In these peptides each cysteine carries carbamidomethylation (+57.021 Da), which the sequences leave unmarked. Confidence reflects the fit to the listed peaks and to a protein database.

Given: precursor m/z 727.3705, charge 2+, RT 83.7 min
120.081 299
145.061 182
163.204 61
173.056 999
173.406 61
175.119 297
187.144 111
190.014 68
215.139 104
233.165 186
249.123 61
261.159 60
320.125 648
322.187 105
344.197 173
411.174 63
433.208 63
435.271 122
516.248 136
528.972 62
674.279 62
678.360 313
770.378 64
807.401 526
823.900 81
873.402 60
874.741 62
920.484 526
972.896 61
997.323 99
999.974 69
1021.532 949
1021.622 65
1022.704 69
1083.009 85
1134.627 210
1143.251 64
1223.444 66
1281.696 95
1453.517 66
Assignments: y1 at 175.119 | y2 at 322.187 | y3 at 435.271 | y5 at 678.360 | y6 at 807.401 | y7 at 920.484 | y8 at 1021.532 | y9 at 1134.627 | y10 at 1281.696 | b1 at 173.056 | b2 at 320.125 | b3 at 433.208 | b4-H2O at 516.248 | b7-NH3 at 873.402 | a1 at 145.061 | int. LT-CO at 187.144 | int. LT at 215.139 | int. FL-CO at 233.165 | int. FL at 261.159 | immonium F at 120.081
What it could be:
* (+43.01)-EFLTLENEIFR (99%)
PTMs: carbamylation on the N-terminus
Formula: C66H100N16O21
Error: +1.1 ppm
Cleavages seen: 9 of 10
Protein match: Structural maintenance of chromosomes protein 4 (SMC4, Q9NTJ3)
Precursor neutral mass: 1452.726 Da
Order not fixed by the main ion series: N7-E8

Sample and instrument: The sample material stems from Homo sapiens. Recorded for this sample: clinical group: histologically normal; time: adult; material: monocytes; extract: basic reversed-phase peptide fractionation; method: basic reversed-phase fractionation, LTQ Orbitrap Elite; fraction: 27. Fragmentation used: HCD.